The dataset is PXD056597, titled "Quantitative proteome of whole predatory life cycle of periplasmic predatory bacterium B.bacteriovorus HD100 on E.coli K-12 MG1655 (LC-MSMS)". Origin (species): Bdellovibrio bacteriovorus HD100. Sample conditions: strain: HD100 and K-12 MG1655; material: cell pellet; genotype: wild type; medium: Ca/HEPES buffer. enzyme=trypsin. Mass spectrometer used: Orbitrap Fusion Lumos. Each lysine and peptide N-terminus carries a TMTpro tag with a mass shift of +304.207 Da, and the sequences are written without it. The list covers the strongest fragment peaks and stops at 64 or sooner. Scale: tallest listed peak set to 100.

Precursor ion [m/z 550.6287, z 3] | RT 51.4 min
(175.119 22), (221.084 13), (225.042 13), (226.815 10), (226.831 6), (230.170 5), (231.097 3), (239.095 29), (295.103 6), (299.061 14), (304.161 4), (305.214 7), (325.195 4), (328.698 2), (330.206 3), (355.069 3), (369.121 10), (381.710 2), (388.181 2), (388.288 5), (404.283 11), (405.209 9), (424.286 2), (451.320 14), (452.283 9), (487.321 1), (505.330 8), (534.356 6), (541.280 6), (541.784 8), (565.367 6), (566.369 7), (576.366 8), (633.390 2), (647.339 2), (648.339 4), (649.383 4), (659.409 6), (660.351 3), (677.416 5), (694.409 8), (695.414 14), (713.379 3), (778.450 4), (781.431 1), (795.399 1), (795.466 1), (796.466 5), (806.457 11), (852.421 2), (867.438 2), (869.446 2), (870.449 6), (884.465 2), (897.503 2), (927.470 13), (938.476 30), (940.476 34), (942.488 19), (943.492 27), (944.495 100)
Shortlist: {"VTATEMDM(ox)K": "more likely than not, 75%", "VTATEM(ox)DMK": "less likely, 10%"}
Protein: Putative signal peptide protein containing LysM motif (Bd2473, Q6MKC8) | Position in protein: 302-310 | Taxon: Bdellovibrio bacteriovorus
Fragment assignments (first sequence):
305.214: tag ion
404.283: b1
451.320: y1
487.321: b2-H2O
505.330: b2
534.356: y2-CH4SO
576.366: b3
649.383: y3-CH4SO
659.409: b4-H2O
677.416: b4
713.379: y3
806.457: b5